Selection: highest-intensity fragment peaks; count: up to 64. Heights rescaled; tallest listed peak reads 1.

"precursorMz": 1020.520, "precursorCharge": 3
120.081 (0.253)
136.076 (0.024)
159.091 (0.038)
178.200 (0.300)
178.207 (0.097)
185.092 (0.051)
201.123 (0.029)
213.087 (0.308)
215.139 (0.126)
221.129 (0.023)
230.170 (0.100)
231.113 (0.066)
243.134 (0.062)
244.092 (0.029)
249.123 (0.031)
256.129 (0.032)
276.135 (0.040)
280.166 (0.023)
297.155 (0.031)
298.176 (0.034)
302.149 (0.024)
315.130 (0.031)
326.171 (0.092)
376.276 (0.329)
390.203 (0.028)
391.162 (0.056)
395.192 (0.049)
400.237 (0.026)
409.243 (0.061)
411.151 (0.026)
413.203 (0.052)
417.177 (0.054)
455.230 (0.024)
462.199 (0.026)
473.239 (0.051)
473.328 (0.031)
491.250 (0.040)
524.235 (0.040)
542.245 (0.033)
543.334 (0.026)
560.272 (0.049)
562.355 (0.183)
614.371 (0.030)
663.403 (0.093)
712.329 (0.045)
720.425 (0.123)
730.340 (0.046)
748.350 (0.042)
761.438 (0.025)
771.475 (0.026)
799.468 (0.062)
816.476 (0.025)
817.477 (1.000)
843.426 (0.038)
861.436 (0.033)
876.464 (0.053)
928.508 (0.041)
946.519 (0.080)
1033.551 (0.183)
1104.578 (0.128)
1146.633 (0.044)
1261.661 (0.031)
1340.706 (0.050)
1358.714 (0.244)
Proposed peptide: EIFTSTSIFQDAFTIPDISEPGTWK[TMT6plex]
Confidence in the match: high
Competing matches: none close
Modifications: a TMT 6/10/11-plex tag on K25
Calculated monoisotopic mass: 3058.5378 Da
Explained intensity: 78%
Bond coverage: 13 of 24
Precursor neutral mass: 3058.538 Da
Residues the ladder does not order: E1-I2, S5-I15
Peak assignments:
120.081 (0.253) immonium F
136.076 (0.024) unassigned
159.091 (0.038) immonium W
178.200 (0.300) unassigned
178.207 (0.097) unassigned
185.092 (0.051) int PD-CO
201.123 (0.029) int SI
213.087 (0.308) int PD
215.139 (0.126) a2
221.129 (0.023) int FT-CO
230.170 (0.100) tag ion
231.113 (0.066) int FT-H2O
243.134 (0.062) b2
244.092 (0.029) int QD
249.123 (0.031) int FT
256.129 (0.032) int PGT
276.135 (0.040) int FQ
280.166 (0.023) unassigned
297.155 (0.031) unassigned
298.176 (0.034) unassigned
302.149 (0.024) unassigned
315.130 (0.031) int QDA
326.171 (0.092) int IPD
376.276 (0.329) y1
390.203 (0.028) b3
391.162 (0.056) int FQD
395.192 (0.049) unassigned
400.237 (0.026) y5-H2O++
409.243 (0.061) y5++
411.151 (0.026) unassigned
413.203 (0.052) int PDIS
417.177 (0.054) unassigned
455.230 (0.024) unassigned
462.199 (0.026) int FQDA
473.239 (0.051) b4-H2O
473.328 (0.031) unassigned
491.250 (0.040) b4
524.235 (0.040) unassigned
542.245 (0.033) int PDISE
543.334 (0.026) unassigned
560.272 (0.049) b5-H2O
562.355 (0.183) y2
614.371 (0.030) unassigned
663.403 (0.093) y3
712.329 (0.045) unassigned
720.425 (0.123) y4
730.340 (0.046) unassigned
748.350 (0.042) b7-H2O
761.438 (0.025) unassigned
771.475 (0.026) unassigned
799.468 (0.062) y5-H2O
816.476 (0.025) unassigned
817.477 (1.000) y5
843.426 (0.038) unassigned
861.436 (0.033) b8-H2O
876.464 (0.053) unassigned
928.508 (0.041) y6-H2O
946.519 (0.080) y6
1033.551 (0.183) y7
1104.578 (0.128) unassigned
1146.633 (0.044) y8
1261.661 (0.031) y9
1340.706 (0.050) y10-H2O
1358.714 (0.244) y10

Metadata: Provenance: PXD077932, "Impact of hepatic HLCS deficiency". Sample origin: Mus musculus. Conditions of this sample: run type: fraction series; material: liver; genotype: Hlcs floxed; time: 24 h fasted; tmt mix: eGFP-injected control and iCre-injected Hlcs liver knockout; fraction: 7. The sample was digested using trypsin. Tandem mass spectra were obtained on Orbitrap Fusion Lumos by means of HCD fragmentation.